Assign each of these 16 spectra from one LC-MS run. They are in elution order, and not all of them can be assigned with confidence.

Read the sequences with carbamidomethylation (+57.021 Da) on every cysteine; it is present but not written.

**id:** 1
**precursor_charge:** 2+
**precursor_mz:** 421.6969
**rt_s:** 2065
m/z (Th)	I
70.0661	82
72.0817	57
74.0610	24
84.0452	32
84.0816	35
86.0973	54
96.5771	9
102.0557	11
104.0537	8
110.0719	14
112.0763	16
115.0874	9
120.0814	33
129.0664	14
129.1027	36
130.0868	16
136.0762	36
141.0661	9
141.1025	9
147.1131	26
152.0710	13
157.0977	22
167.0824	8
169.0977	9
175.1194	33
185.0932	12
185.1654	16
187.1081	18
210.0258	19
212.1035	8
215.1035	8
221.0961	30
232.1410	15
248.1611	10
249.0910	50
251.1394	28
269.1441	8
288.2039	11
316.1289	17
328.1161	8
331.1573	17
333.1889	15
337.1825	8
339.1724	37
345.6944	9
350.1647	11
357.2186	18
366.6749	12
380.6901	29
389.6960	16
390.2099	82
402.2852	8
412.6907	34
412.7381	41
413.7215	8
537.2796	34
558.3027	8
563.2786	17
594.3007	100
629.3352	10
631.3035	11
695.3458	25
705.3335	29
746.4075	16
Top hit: M[Oxidation]TGFGTGR
Confidence: 0.99
Mods: oxidation on M1 | Taxon: Caenorhabditis elegans | Residues the ladder does not order: none
What each peak is: 594.3007 y6+, 390.2099 y4+, 249.0910 b2+, 339.1724 y7-H2O++, 537.2796 y5+, 412.6907 prec-H2O++, 120.0814 imm F, 175.1194 y1+, 221.0961 a2+, 695.3458 y7+, 74.0610 imm T, 389.6960 prec-CH4SO++, 232.1410 y2+, 333.1889 y3+, 185.0932 b2-CH4SO+, 269.1441 y5++, 104.0537 imm M

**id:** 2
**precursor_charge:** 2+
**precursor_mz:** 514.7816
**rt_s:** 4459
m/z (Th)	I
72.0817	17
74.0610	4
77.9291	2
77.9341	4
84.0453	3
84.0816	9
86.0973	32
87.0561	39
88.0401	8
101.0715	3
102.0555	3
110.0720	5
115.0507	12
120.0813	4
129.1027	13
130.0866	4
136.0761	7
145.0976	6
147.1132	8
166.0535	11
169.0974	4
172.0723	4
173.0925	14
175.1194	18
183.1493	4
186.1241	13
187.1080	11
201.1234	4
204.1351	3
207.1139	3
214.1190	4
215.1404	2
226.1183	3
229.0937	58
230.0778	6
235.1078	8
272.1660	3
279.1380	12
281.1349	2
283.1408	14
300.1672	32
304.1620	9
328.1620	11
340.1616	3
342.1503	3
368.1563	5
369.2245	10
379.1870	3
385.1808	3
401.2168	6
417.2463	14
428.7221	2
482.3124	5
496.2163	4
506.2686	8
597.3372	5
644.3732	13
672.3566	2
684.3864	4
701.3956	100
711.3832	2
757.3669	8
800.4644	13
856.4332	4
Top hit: GGNVGQVLER
Confidence: 0.99
Mods: none | Taxon: Caenorhabditis elegans | Residues the ladder does not order: Q6-V7
What each peak is: 701.3956 y6+, 229.0937 b3+, 87.0561 a2+, 86.0973 imm L/I, 300.1672 a4+, 175.1194 y1+, 72.0817 imm V, 417.2463 y3+, 186.1241 int(NV-CO), 800.4644 y7+, 644.3732 y5+, 115.0507 b2+, 328.1620 b4+, 304.1620 y2+, 506.2686 prec-NH3++, 368.1563 b5-NH3+, 214.1190 int(NV), 172.0723 int(GN), 496.2163 b6-NH3+, 101.0715 imm Q, 84.0453 imm E-H2O, 102.0555 imm E, 385.1808 b5+

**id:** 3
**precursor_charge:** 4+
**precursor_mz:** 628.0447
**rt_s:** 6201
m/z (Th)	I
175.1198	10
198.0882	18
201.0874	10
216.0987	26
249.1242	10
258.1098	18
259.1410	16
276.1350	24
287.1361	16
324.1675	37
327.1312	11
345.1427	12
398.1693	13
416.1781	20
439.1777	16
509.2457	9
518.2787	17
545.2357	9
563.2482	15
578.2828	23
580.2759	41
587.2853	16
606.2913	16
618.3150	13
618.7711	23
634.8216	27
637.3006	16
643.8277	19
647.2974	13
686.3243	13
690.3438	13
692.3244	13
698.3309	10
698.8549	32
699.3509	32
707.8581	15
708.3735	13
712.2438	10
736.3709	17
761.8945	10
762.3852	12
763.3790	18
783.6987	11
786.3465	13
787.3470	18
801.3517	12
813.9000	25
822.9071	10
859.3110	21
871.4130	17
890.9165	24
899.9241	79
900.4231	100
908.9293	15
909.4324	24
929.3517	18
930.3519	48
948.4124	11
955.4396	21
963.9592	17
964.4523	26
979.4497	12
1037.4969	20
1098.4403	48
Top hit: not identified

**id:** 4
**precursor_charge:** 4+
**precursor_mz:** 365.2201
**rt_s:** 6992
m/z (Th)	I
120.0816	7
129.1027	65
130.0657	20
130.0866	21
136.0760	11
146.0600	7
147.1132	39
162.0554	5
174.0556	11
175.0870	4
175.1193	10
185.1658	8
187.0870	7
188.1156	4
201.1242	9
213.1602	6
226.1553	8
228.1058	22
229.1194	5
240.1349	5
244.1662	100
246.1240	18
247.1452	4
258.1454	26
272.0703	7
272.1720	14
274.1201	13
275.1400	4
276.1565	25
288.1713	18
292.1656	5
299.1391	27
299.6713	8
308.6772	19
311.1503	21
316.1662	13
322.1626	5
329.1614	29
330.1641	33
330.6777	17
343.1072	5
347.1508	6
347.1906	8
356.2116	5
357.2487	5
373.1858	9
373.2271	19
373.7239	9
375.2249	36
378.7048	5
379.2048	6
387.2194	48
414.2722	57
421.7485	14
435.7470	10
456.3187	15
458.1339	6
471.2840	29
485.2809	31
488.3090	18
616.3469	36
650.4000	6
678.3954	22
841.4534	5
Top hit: KYPDRIPVIVEK isolated at M+1
Confidence: 0.99
Mods: none | Taxon: Caenorhabditis elegans | Residues the ladder does not order: K1-Y2, P3-R5
What each peak is: 129.1027 y1-H2O+, 387.2194 b6++, 147.1132 y1+, 375.2249 y3+, 485.2809 b8++, 471.2840 y4-NH3+, 258.1454 y2-H2O+, 276.1565 y2+, 678.3954 int(PDRIPV), 130.0866 y1-NH3+, 488.3090 y4+, 330.6777 b5++, 136.0760 imm Y, 435.7470 b7++, 379.2048 b6-NH3++ isotope, 378.7048 b6-NH3++, 322.1626 b5-NH3++, 292.1656 b2+, 275.1400 b2-NH3+, 188.1156 y3++

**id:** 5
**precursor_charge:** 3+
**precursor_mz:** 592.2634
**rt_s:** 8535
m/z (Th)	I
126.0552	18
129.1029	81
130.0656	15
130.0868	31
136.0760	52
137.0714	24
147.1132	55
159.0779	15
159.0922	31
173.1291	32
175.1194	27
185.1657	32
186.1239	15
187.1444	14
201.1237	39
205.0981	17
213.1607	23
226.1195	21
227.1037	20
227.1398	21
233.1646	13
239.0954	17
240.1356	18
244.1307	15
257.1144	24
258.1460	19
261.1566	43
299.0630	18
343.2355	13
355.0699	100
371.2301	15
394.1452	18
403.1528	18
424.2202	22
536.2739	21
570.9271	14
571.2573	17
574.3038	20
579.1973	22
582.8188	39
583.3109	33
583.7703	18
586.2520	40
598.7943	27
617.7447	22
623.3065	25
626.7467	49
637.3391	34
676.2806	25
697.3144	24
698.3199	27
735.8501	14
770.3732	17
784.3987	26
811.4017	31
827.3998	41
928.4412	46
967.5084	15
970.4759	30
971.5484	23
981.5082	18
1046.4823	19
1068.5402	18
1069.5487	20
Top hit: [Acetyl]-M[Oxidation]DHHPEWFNVYNK
Confidence: 0.75
What each peak is: 129.1029 y1-H2O+, 147.1132 y1+, 136.0760 imm Y, 626.7467 b9++, 261.1566 y2+, 586.2520 prec-H2O+++, 637.3391 y5+, 130.0868 y1-NH3+, 159.0922 imm W, 970.4759 y7+, 598.7943 y9++, 784.3987 y6+, 676.2806 b10++, 424.2202 y3+, 617.7447 b9-H2O++, 579.1973 b4+, 394.1452 b6-H2O++, 403.1528 b6++, 571.2573 prec-CH4SO+++ isotope, 244.1307 y2-NH3+, 570.9271 prec-CH4SO+++, 735.8501 y11++

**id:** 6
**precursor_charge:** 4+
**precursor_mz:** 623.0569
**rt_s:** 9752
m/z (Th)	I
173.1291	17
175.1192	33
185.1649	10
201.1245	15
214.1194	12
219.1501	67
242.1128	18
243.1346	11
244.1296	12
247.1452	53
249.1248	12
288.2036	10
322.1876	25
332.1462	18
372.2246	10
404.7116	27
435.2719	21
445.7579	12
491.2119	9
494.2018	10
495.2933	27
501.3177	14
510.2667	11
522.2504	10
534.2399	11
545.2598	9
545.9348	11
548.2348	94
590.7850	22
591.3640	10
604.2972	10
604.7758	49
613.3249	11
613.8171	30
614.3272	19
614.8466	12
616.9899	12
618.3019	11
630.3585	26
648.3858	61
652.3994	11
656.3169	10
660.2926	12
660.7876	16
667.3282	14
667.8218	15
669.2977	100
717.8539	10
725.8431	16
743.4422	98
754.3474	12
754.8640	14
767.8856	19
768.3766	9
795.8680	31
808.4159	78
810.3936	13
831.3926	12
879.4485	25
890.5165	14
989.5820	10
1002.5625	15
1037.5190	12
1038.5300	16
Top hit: TGVHHYN[Deamidated]GNNIELGTACGRLFR isolated at M+2
Confidence: 0.55
Lower-ranked matches: TGVHHYNGN[Deamidated]NIELGTACGRLFR isolated at M+2, 0.10; TGVHHYNGNN[Deamidated]IELGTACGRLFR isolated at M+2, 0.05
What each peak is under the best match: 669.2977 b12++, 548.2348 b10++, 808.4159 y6+, 648.3858 y5+, 604.7758 b11++, 175.1192 y1+, 795.8680 b15-H2O++, 404.7116 y6++, 879.4485 y7+, 322.1876 y2+, 435.2719 y3+, 660.7876 b12-NH3++, 1038.5300 y9+ isotope, 725.8431 b13++, 754.3474 b14++, 660.2926 b12-H2O++, 831.3926 b16-H2O++, 1037.5190 y9+, 510.2667 y9-H2O++, 243.1346 int(IE), 618.3019 prec-NH3++++, 591.3640 y4+, 491.2119 b9++

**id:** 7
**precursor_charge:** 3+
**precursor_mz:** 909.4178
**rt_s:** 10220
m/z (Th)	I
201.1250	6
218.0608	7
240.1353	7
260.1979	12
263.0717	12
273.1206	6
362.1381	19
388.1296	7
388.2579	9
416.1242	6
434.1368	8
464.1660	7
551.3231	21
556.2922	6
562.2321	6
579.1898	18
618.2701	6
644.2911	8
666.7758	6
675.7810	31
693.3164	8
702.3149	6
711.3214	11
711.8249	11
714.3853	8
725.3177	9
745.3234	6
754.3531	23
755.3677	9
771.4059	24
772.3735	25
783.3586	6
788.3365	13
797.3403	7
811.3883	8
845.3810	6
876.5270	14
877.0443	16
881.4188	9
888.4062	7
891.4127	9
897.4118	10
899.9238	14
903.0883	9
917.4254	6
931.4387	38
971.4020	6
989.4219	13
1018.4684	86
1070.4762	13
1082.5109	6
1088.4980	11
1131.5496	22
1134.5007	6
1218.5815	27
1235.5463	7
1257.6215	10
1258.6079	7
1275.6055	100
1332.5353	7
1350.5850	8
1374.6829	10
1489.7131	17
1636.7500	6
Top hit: ESGCKPIGCNMDVGSLSCGYYQIK isolated at M+3
Confidence: 0.90
Mods: only the fixed ones | Taxon: Caenorhabditis elegans | Residues the ladder does not order: E1-C4, P6-I7, G8-C9, N10-M11, I23-K24
What each peak is: 1275.6055 y11+, 1018.4684 y8+, 931.4387 y7+, 1218.5815 y10+, 772.3735 b7+, 771.4059 y6+, 754.3531 b7-H2O+, 1131.5496 y9+, 551.3231 y4+, 1489.7131 y13+, 989.4219 b9+, 260.1979 y2+, 1374.6829 y12+, 388.2579 y3+, 811.3883 b8-H2O+, 714.3853 y5+, 434.1368 b4+, 218.0608 int(GC), 971.4020 b9-H2O+, 201.1250 int(SL), 562.2321 b5+, 416.1242 b4-H2O+

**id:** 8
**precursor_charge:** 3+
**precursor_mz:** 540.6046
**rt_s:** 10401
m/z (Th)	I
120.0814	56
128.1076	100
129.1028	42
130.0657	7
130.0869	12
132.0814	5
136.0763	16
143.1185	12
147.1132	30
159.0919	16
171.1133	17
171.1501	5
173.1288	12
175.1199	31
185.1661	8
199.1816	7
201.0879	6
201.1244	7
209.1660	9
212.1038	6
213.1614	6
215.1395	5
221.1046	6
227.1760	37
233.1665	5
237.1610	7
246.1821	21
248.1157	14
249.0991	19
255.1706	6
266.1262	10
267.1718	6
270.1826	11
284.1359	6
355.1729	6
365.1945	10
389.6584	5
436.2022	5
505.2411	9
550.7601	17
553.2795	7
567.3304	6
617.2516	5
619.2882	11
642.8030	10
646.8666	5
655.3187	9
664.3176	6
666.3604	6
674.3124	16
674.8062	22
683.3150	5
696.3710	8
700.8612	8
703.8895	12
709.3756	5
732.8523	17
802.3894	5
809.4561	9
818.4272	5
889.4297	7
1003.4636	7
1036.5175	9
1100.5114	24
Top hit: [Acetyl]-LVQHPNSYFMDVK
Confidence: 0.85
Mods: acetylation on the N-terminus | Taxon: Caenorhabditis elegans | Residues the ladder does not order: N6-S7, Y8-D11
What each peak is: 128.1076 a1+, 120.0814 imm F, 129.1028 y1-H2O+, 227.1760 a2+, 147.1132 y1+, 1100.5114 y9+, 674.8062 y11-NH3++, 246.1821 y2+, 732.8523 y12++, 550.7601 y9++, 136.0763 imm Y, 674.3124 y11-H2O++, 130.0869 y1-NH3+, 619.2882 y10++, 266.1262 int(QH), 365.1945 int(VQH), 1003.4636 y8+, 237.1610 b2-H2O+, 212.1038 int(PN), 255.1706 b2+, 683.3150 y11++, 436.2022 y7-H2O++, 818.4272 b7+, 802.3894 y6+

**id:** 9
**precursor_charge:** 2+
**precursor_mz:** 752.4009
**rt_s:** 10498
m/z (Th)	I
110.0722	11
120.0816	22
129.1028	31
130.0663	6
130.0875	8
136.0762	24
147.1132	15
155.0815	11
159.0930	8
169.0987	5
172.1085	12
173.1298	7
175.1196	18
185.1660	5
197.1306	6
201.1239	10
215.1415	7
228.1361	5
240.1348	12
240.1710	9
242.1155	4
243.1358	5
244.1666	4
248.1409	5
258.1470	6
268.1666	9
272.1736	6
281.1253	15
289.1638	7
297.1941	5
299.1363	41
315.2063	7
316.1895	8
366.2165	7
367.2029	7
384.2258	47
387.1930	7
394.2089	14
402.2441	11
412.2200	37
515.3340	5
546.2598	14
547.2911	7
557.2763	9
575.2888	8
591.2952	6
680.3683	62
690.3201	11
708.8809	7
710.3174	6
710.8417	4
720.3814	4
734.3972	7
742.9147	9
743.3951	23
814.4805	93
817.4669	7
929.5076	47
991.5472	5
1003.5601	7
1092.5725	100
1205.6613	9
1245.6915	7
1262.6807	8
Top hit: SGPGIYDPTTILNR
Confidence: 0.99
Mods: none | Taxon: Caenorhabditis elegans | Residues the ladder does not order: P8-T10
What each peak is: 1092.5725 y9+, 814.4805 y7+, 680.3683 y12++, 384.2258 a5+, 929.5076 y8+, 299.1363 b4+, 412.2200 b5+, 136.0762 imm Y, 743.3951 prec-H2O++, 175.1196 y1+, 281.1253 b4-H2O+, 394.2089 b5-H2O+, 546.2598 int(PGIYD), 155.0815 int(GP), 690.3201 b7+, 402.2441 y3+, 1205.6613 y10+, 268.1666 int(PGI), 557.2763 b6-H2O+, 316.1895 int(TTI), 1262.6807 y11+, 575.2888 b6+, 547.2911 a6+, 708.8809 y13++, 289.1638 y2+, 215.1415 int(TI), 197.1306 int(TI-H2O), 515.3340 y4+, 228.1361 int(LN), 242.1155 b3+

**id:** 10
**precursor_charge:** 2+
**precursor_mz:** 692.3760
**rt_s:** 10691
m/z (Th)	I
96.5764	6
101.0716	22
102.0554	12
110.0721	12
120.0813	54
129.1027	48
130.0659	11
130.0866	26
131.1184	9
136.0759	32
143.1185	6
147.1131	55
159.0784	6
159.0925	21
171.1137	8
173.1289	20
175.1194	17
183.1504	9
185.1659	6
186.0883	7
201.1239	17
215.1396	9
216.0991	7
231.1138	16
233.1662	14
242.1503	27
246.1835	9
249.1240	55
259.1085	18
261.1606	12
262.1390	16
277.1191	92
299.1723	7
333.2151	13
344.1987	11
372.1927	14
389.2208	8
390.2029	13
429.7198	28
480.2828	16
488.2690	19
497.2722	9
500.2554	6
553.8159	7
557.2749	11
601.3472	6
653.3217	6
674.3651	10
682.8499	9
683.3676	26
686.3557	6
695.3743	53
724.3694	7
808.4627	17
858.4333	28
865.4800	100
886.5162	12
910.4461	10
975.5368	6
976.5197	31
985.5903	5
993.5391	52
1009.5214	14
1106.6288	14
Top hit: EFIQGISQFSVK isolated at M+1
Confidence: 0.99
Mods: none | Taxon: Caenorhabditis elegans | Residues the ladder does not order: E1-F2, S7-Q8
What each peak is: 865.4800 y8+, 277.1191 b2+, 147.1131 y1+, 249.1240 a2+, 120.0813 imm F, 695.3743 y6+, 993.5391 y9+, 129.1027 y1-H2O+, 976.5197 y9-NH3+, 242.1503 int(IQ), 130.0866 y1-NH3+, 101.0716 imm Q, 173.1289 int(IS-CO), 488.2690 y9-H2O++, 259.1085 b2-H2O+, 201.1239 int(IS), 808.4627 y7+, 480.2828 y4+, 1106.6288 y10+, 372.1927 b3-H2O+, 233.1662 int(FI-CO), 390.2029 b3+, 333.2151 y3+, 102.0554 a1+, 261.1606 int(FI), 557.2749 b5-H2O+, 497.2722 y9++, 246.1835 y2+, 171.1137 int(GI), 389.2208 int(FIQ), 216.0991 int(SQ), 553.8159 y10++, 186.0883 int(QG), 299.1723 int(IQG), 500.2554 b4-H2O+, 975.5368 y9-H2O+, 143.1185 int(GI-CO)

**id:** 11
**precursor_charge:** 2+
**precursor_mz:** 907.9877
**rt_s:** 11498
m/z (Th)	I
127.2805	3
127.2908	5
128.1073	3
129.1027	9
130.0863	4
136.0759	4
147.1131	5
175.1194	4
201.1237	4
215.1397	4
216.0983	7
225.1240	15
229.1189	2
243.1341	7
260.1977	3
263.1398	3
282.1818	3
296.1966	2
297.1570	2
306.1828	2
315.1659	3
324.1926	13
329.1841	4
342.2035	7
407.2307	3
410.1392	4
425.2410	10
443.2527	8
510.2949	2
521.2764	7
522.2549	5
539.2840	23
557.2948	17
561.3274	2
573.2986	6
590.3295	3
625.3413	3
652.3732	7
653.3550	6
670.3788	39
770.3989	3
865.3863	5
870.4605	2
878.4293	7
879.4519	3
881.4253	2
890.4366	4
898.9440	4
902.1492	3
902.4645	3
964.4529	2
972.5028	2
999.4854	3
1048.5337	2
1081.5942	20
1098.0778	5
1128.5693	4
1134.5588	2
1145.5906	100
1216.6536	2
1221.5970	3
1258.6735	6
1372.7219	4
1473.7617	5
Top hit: [Acetyl]-LSVTNIPGIEEVNM[Oxidation]IK
Confidence: 0.80
What each peak is: 1145.5906 y10+, 670.3788 b6+, 539.2840 b5-H2O+, 1081.5942 y10-CH4SO+, 557.2948 b5+, 225.1240 b2-H2O+, 324.1926 b3-H2O+, 425.2410 b4-H2O+, 129.1027 y1-H2O+, 443.2527 b4+, 342.2035 b3+, 521.2764 y4+, 652.3732 b6-H2O+, 243.1341 b2+, 878.4293 y7+, 216.0983 int(TN), 573.2986 y10++, 653.3550 b6-NH3+, 1258.6735 y11+, 147.1131 y1+, 1473.7617 y13+, 215.1397 a2+, 1372.7219 y12+, 201.1237 int(VT), 329.1841 int(TNI), 1128.5693 y10-NH3+, 130.0863 y1-NH3+, 260.1977 y2+, 315.1659 int(VTN), 128.1073 a1+, 407.2307 y3+, 297.1570 int(VTN-H2O), 229.1189 int(EV), 1048.5337 y9+

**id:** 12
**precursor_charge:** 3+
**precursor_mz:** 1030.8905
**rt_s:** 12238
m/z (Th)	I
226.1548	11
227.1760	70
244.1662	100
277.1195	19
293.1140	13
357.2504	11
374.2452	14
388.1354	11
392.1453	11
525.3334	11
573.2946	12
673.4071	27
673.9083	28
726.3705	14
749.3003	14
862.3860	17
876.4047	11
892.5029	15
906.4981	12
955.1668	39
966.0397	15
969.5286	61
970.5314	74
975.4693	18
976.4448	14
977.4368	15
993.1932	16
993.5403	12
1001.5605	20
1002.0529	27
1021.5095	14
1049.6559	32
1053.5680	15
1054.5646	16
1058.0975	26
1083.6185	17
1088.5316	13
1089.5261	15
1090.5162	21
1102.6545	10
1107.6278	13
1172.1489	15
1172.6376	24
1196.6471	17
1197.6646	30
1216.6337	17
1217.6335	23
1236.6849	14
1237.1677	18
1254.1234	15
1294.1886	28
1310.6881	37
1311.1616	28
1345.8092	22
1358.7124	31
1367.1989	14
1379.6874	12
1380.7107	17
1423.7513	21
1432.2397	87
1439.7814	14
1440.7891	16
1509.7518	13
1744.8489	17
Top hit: no peptide assigned

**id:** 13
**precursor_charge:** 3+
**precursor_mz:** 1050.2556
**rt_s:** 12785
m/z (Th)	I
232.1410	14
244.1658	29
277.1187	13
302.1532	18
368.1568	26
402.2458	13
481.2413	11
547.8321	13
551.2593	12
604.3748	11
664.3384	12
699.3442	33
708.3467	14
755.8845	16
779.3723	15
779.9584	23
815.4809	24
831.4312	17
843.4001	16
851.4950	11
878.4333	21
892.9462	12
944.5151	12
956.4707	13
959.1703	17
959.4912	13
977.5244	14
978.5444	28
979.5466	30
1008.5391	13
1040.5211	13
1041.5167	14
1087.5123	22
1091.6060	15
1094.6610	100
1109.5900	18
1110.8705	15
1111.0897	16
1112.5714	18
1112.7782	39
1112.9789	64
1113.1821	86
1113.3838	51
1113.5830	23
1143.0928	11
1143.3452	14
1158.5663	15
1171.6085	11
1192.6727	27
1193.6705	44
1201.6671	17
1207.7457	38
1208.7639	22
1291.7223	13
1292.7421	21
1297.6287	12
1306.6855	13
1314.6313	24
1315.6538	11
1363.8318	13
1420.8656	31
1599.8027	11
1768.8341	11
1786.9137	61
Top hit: LVGAKKEEVSVCNSLTVNIHVLLTSFYK
Confidence: 0.50
Lower-ranked matches: VPRPVKNSSDILTVDVGASLIRIIDVDEK, 0.05
More than one sequence is compatible with the scan.
What each peak is under the best match: 815.4809 y14-H2O++

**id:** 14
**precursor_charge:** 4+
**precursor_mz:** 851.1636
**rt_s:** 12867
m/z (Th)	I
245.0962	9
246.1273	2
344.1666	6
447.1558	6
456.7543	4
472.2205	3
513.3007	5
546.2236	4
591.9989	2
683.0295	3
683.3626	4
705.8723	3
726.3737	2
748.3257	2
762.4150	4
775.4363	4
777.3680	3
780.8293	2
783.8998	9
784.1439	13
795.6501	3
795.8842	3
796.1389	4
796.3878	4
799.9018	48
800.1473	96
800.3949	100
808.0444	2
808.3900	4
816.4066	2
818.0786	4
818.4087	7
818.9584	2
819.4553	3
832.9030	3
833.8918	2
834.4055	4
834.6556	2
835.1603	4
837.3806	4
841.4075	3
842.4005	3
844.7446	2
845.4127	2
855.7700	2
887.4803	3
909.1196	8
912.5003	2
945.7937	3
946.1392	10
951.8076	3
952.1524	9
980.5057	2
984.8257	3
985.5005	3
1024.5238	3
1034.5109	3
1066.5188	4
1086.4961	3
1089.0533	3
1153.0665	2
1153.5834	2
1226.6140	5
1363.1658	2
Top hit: SDPM[Oxidation]VQCIFEESGEHIIAGAGELHLEICLK isolated at M+3
Confidence: 0.98
Mods: oxidation on M4 | Taxon: Caenorhabditis elegans | Residues the ladder does not order: S1-M4, G13-E14, A18-E22, L25-K30
What each peak is: 909.1196 y24+++, 818.4087 y22+++ isotope, 447.1558 b4+, 513.3007 y8++, 1226.6140 y22++, 546.2236 b5+, 683.3626 y19+++ isotope, 818.0786 y22+++, 762.4150 y14++, 775.4363 y6+, 834.4055 prec-CH4SO++++, 456.7543 y7++, 984.8257 y26+++, 887.4803 y16++, 819.4553 y15++ isotope, 705.8723 y13++, 683.0295 y19+++, 951.8076 y25+++, 1153.0665 y21++, 912.5003 y7+, 591.9989 y16+++, 834.6556 prec-CH4SO++++ isotope, 1363.1658 y24++, 818.9584 y15++, 855.7700 y23+++, 980.5057 y18++

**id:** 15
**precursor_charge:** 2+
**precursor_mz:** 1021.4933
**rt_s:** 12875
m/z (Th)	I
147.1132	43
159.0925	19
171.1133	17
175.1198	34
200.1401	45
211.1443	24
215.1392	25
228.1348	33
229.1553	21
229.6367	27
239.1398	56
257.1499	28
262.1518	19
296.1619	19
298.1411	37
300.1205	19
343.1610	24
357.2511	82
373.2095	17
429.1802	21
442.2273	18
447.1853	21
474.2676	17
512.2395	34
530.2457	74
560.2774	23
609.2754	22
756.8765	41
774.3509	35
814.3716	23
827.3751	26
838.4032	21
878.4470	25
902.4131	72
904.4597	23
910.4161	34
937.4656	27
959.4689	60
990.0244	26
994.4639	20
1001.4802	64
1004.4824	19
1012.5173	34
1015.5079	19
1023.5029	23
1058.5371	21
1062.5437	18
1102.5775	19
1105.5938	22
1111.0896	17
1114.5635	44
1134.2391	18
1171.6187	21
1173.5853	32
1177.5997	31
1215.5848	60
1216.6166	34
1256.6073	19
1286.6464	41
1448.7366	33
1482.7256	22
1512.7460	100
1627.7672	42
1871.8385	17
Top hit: [Acetyl]-LTGTDPEATIVGAFAM[Oxidation]FDK
Confidence: 0.85
Mods: acetylation on the N-terminus and oxidation on M16 | Taxon: Caenorhabditis elegans | Residues the ladder does not order: L1-T2, G3-T4, P6-E7, G12-A13, F14-D18
What each peak is: 1512.7460 y14+, 530.2457 b5+, 902.4131 y8+, 1001.4802 y9+, 239.1398 b2-H2O+, 1114.5635 y10+, 147.1132 y1+, 1627.7672 y15+, 1286.6464 y12+, 756.8765 y14++, 298.1411 int(PEA), 774.3509 y6+, 910.4161 b9-H2O+, 512.2395 b5-H2O+, 228.1348 int(VGA), 1448.7366 y14-CH4SO+, 257.1499 b2+, 827.3751 b8+, 215.1392 int(TI), 1023.5029 b10-H2O+, 609.2754 y5-H2O+, 229.1553 a2+, 296.1619 b3-H2O+

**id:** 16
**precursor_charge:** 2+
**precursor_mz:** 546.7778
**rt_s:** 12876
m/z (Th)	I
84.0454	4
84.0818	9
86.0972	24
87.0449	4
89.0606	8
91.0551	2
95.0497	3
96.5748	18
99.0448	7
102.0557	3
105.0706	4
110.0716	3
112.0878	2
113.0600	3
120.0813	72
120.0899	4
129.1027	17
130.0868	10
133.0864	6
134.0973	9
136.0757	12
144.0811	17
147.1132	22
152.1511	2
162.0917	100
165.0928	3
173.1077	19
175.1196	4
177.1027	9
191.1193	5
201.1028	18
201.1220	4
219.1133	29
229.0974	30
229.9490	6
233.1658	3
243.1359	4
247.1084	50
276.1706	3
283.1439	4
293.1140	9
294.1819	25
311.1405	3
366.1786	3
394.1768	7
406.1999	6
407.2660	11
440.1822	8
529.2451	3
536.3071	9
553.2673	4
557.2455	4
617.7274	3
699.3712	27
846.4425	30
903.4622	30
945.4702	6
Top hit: [Acetyl]-FGFYEIFK
Confidence: 0.85
Mods: acetylation on the N-terminus | Residues the ladder does not order: none
What each peak is: 162.0917 a1+, 120.0813 imm F, 247.1084 b2+, 903.4622 y7+, 846.4425 y6+, 229.0974 b2-H2O+, 219.1133 a2+, 699.3712 y5+, 294.1819 y2+, 86.0972 imm L/I, 147.1132 y1+, 129.1027 y1-H2O+, 136.0757 imm Y, 407.2660 y3+, 130.0868 y1-NH3+, 536.3071 y4+, 293.1140 int(YE), 84.0818 imm K-NH3, 440.1822 int(FYE), 394.1768 b3+, 406.1999 int(YEI), 283.1439 int(FY-CO), 243.1359 int(EI), 553.2673 int(FYEI), 557.2455 b4+, 84.0454 imm E-H2O, 311.1405 int(FY), 366.1786 a3+, 102.0557 imm E, 529.2451 a4+, 276.1706 y2-H2O+

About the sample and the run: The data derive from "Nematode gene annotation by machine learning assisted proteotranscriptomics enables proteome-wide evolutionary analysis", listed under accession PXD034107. The sample is from Caenorhabditis elegans. Proteotranscriptomics study combining RNA sequencing with mass spectrometry proteomics and machine learning quality control to improve gene annotations across many nematode species. Protein extracts from each species were separated by SDS-PAGE and each lane was cut into eight gel slices, which were measured separately. Conditions of this sample: fraction: gel slice 7. Protease for the digest: trypsin. For these measurements the instrument was Q Exactive and fragmentation was done by HCD.